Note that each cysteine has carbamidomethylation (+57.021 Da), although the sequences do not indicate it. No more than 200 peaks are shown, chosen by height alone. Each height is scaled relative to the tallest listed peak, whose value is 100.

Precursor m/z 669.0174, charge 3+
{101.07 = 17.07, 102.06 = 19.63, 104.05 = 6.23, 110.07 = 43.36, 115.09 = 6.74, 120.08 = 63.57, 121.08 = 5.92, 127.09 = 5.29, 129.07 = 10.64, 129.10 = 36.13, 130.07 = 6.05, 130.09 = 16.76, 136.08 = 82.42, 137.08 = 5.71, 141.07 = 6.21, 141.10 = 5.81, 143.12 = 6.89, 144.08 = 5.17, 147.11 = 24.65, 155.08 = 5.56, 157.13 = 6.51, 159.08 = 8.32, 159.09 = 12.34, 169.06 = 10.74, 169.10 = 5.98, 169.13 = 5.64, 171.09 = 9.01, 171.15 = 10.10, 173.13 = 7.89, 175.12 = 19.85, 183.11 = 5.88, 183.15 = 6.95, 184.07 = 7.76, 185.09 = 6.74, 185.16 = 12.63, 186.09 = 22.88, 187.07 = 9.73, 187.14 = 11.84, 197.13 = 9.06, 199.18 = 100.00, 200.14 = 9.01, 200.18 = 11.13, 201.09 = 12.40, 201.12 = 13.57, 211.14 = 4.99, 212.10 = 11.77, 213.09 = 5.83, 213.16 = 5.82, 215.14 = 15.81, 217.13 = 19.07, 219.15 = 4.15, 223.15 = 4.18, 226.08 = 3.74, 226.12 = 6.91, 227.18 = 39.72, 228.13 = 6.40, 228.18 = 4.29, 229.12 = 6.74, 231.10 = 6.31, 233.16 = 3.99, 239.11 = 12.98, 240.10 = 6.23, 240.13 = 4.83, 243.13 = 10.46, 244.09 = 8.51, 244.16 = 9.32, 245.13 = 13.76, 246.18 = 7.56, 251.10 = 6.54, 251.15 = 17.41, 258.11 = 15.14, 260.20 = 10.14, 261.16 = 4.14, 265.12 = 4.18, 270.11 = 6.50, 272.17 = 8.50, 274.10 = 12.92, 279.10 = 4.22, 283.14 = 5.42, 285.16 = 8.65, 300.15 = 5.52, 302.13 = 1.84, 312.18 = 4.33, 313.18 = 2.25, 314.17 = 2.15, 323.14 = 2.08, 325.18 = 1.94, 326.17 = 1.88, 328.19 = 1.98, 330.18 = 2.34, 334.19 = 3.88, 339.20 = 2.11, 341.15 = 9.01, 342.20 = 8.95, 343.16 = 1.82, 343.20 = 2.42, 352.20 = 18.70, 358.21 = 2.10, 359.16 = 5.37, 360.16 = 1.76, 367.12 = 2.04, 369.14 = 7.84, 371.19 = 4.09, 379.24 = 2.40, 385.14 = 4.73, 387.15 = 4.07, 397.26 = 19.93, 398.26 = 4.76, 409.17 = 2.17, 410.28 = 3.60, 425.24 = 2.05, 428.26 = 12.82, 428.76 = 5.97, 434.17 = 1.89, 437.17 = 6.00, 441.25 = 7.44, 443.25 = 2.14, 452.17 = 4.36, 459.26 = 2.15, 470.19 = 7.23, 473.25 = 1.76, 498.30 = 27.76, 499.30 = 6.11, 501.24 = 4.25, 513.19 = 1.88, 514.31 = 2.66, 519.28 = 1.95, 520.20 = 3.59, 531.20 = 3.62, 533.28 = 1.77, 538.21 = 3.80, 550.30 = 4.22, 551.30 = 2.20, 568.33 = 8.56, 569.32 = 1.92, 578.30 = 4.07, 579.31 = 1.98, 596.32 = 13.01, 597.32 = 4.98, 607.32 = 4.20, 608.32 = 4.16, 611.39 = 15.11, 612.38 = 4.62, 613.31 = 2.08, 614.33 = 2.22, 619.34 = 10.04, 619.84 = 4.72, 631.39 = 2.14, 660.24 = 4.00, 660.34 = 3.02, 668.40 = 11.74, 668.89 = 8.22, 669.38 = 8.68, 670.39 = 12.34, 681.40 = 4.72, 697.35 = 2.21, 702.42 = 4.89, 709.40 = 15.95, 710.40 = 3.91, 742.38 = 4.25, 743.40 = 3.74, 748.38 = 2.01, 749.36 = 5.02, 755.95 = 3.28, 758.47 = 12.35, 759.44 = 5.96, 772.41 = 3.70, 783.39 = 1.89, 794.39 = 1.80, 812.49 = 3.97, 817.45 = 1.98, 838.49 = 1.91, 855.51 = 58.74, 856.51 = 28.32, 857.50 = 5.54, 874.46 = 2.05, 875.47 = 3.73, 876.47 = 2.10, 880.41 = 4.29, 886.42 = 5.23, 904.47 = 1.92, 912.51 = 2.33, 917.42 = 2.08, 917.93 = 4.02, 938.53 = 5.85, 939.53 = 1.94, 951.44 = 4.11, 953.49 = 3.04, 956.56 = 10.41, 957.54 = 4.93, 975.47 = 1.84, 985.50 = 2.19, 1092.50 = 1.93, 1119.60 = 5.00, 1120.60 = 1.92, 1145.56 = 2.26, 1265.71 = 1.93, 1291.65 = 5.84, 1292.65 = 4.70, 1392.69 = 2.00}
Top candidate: LLEGAETGDYTPFITHLK, probability 99%
Mods: none
Monoisotopic mass: 2004.0204 Da
Precursor mass error: +5.0 ppm
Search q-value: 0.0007
Protein: WD repeat containing protein 36 (NCU07011, Q7S8D5)
Organism: Neurospora crassa
Order taken from the database: E3-D9, P12-F13
Annotation: 147.11 is y1 | 260.20 is y2 | 397.26 is y3 | 498.30 is y4 | 611.39 is y5 | 855.51 is y7 | 428.26 is y7²⁺ | 956.56 is y8 | 227.18 is b2 | 886.42 is b9 | 129.10 is y1-H2O | 130.09 is y1-NH3 | 379.24 is y3-H2O | 199.18 is a2 | 101.07 is internal GA-CO | 129.07 is internal GA | 141.07 is internal TG-H2O | 159.08 is internal TG | 169.06 is internal EG-H2O | 187.07 is internal EG | 187.14 is internal IT-CO | 197.13 is internal IT-H2O | 201.09 is internal AE | 213.09 is internal ET-H2O | 215.14 is internal IT | 217.13 is internal PF-CO | 223.15 is internal HL-CO | 231.10 is internal ET | 233.16 is internal FI-CO | 239.11 is internal TH | 240.10 is internal EGA-H2O | 243.13 is internal LE | 245.13 is internal PF | 251.10 is internal DY-CO | 251.15 is internal HL | 258.11 is internal EGA | 261.16 is internal FI | 265.12 is internal YT | 274.10 is internal TGD | 279.10 is internal DY | 300.15 is internal LEG | 302.13 is internal AET | 334.19 is internal ITH-H2O | 352.20 is internal ITH | 358.21 is internal PFI | 359.16 is internal GAET | 371.19 is internal LEGA | 387.15 is internal EGAE | 437.17 is internal TGDY | 459.26 is internal TPFI | 596.32 is internal PFITH | 709.40 is internal PFITHL | 102.06 is imm(E) | 110.07 is imm(H) | 120.08 is imm(F) | 136.08 is imm(Y) | 121.08 is imm(F) M+1 | 137.08 is imm(Y) M+1 | 200.18 is a2 M+1 | 228.18 is b2 M+1 | 360.16 is internal GAET M+1 | 398.26 is y3 M+1 | 428.76 is y7²⁺ M+1 | 499.30 is y4 M+1 | 597.32 is internal PFITH M+1 | 856.51 is y7 M+1

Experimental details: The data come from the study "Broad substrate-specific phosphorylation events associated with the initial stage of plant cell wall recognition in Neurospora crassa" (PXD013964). The sample material stems from Neurospora crassa. Experimental condition: strain: FGSC 2489; genotype: wild type; medium: Vogel's salts, pre-grown on 2% sucrose; treatment: glucomannodextrins; dose: 2 mM; time: 2 minute. Protein digestion was performed with trypsin. MS used: Q Exactive.